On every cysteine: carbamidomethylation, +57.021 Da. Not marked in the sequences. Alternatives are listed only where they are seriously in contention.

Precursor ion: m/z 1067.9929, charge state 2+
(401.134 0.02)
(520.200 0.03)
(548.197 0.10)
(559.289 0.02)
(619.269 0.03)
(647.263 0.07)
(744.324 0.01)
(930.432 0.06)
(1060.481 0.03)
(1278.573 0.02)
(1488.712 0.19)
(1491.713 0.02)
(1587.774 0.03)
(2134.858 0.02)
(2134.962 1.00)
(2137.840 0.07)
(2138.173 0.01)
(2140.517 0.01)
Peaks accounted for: 930.432: y8, 1278.573: y11, 1488.712: y13, 1587.774: y14, 401.134: b4, 548.197: b5, 647.263: b6, 744.324: b7, 520.200: a5, 619.269: a6, 2134.962: precursor, 559.289: internal PLGQY
Match: [Gln->pyro-Glu]-QSSDFVPLGQYPEGHFSEK
Probability correct: 90%
Molecular formula: C97H135N23O32; Theoretical neutral mass: 2133.9643 Da; Matched intensity: 90%; Neutral mass: 2133.971 Da; Stretches of unproven order: Q1-D4, G9-Y11, P12-K19

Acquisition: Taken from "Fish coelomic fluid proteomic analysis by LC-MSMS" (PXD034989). Whole fluids stacked on NuPAGE gel and in-gel trypsin digested; HPLC fractions digested in solution. nanoLC on Aurora C18 column with 120 min (fluids) or 40 min (fractions) gradient, timsTOF Pro PASEF DDA. Digestion of the proteins employed trypsin. Measured on timsTOF Pro.